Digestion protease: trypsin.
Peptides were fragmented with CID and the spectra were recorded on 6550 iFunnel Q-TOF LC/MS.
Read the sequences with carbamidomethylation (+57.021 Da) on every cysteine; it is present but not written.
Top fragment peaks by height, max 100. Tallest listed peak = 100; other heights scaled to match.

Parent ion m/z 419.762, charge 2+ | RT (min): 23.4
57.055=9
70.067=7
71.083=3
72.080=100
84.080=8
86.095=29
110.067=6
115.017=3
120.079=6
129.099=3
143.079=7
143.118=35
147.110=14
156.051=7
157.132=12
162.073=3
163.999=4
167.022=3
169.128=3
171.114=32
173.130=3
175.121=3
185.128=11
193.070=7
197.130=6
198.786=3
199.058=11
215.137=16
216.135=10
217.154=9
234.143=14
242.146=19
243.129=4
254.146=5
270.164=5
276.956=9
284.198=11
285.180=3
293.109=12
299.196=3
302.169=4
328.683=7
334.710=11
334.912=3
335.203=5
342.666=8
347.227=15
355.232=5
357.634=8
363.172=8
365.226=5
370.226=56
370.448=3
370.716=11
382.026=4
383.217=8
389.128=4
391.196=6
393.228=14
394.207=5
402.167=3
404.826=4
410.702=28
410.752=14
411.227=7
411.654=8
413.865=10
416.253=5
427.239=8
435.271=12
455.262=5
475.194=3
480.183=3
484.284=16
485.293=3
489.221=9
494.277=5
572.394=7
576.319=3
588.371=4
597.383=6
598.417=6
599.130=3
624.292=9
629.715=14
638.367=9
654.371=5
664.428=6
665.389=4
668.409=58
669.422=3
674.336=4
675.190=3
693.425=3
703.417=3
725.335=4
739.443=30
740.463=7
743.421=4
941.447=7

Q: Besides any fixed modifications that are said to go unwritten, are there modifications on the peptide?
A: No, nothing to report.

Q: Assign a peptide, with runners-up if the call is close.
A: VAALHLSK [almost certain]

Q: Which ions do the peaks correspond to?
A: 72.080 imm. V | 84.080 imm. K-17 | 86.095 imm. L/I | 143.118 a2 | 157.132 internal-AL-28 | 171.114 b2 | 185.128 internal-AL | 216.135 y2-18 | 234.143 y2 | 242.146 b3 | 334.710 y6^2 | 347.227 y3 | 355.232 b4 | 370.226 y7^2 | 410.752 precursor-18^2 | 435.271 internal-ALHL | 484.284 y4 | 597.383 y5 | 668.409 y6 | 739.443 y7

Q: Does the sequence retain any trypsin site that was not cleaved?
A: No missed cleavages.

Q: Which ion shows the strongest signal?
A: m/z 72.080: imm. V, the immonium ion of valine.

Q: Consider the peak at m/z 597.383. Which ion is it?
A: At m/z 597.383 the ion is y5, which denotes the last 5 residues (LHLSK), charge 1+.

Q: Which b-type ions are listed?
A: b2, b3 and b4.